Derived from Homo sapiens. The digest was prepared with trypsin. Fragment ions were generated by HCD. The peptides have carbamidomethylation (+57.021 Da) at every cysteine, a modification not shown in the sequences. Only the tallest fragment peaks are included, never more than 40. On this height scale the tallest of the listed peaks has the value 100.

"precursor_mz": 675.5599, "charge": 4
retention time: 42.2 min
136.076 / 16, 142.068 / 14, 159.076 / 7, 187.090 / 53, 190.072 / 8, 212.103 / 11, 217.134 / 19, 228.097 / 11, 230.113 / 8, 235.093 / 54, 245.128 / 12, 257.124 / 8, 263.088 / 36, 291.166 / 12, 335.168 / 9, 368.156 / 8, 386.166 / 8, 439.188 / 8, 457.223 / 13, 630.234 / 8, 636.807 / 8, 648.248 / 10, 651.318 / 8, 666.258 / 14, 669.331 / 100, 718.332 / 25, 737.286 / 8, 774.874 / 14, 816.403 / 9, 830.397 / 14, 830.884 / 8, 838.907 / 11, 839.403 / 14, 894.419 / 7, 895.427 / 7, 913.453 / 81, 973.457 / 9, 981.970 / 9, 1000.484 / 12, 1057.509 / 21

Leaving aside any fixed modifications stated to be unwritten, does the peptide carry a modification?
None to report.

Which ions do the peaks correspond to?
291.166 [y3] | 669.331 [y7] | 335.168 [y7++] | 816.403 [y8] | 913.453 [y9] | 457.223 [y9++] | 1000.484 [y10] | 1057.509 [y11] | 636.807 [y13++] | 718.332 [y14++] | 774.874 [y15++] | 838.907 [y16++] | 981.970 [y19++] | 263.088 [b2] | 666.258 [b7] | 737.286 [b8] | 651.318 [y7-H2O] | 830.397 [y16-NH3++] | 894.419 [y17-NH3++] | 973.457 [y19-NH3++] | 648.248 [b7-H2O] | 235.093 [a2] | 159.076 [internal-SA] | 212.103 [internal-TQ-H2O] | 217.134 [internal-PF-CO] | 230.113 [internal-TQ] | 245.128 [internal-PF] | 257.124 [internal-QQ] | 136.076 [imm Y] | 839.403 [y16++ M+1]

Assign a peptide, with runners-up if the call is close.
MMSSASAAGTQQIYSQGSPFPSGHSGK
Confidence in the match: almost certain

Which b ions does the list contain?
b2, b7 and b8.

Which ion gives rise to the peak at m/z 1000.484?
m/z 1000.484 = y10; the last 10 residues (SPFPSGHSGK), charge 1+.

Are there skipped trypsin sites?
There are none.

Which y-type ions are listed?
y3, y7, y8, y9, y10, y11, y13, y14, y15, y16 and y19.